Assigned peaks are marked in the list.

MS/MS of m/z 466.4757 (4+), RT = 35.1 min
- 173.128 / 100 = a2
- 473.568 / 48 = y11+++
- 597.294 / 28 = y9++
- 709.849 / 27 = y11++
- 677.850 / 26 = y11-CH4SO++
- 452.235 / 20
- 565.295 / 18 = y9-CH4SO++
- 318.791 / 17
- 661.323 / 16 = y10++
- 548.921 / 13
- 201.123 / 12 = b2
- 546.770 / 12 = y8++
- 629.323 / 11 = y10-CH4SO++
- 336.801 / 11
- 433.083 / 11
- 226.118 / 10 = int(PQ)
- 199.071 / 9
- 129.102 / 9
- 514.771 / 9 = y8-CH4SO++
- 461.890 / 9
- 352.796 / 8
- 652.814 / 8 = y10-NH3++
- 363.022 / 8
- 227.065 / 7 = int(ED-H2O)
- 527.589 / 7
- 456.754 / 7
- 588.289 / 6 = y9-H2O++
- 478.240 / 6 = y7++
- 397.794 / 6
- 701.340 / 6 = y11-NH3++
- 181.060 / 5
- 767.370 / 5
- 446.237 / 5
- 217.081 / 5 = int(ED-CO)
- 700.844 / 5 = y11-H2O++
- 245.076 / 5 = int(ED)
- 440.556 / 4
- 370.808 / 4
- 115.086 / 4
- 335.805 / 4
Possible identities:
- SLEDPQTHSNRIYRM[+15.9949]	99%
Mods: oxidation on M15
Monoisotopic mass: 1861.8741 Da
Precursor mass error: -0.2 ppm
Explained intensity: 69%
Backbone bonds with an ion: 6 of 14
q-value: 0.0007
From protein: Heat shock protein HSP 90-beta (HSP90AB1, P08238)
Position in protein: 669-683

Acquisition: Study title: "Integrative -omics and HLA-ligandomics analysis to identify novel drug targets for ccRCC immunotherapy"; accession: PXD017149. The sample originates from Homo sapiens. HLA class I (W6/32) and class II (Tü39, L243) peptide complexes immunoaffinity purified from tissue; peptides analysed by reversed-phase nanoLC-MS/MS on LTQ Orbitrap, five technical replicates per sample; Proteome Discoverer search, unspecific cleavage, 5% FDR. The sample: material: tumor tissue; clinical group: clear cell renal cell carcinoma; extract: HLA class II peptides (Tü39 and L243 immunoprecipitation). The peptides were measured without protease digestion. Setup: LTQ Orbitrap, HCD.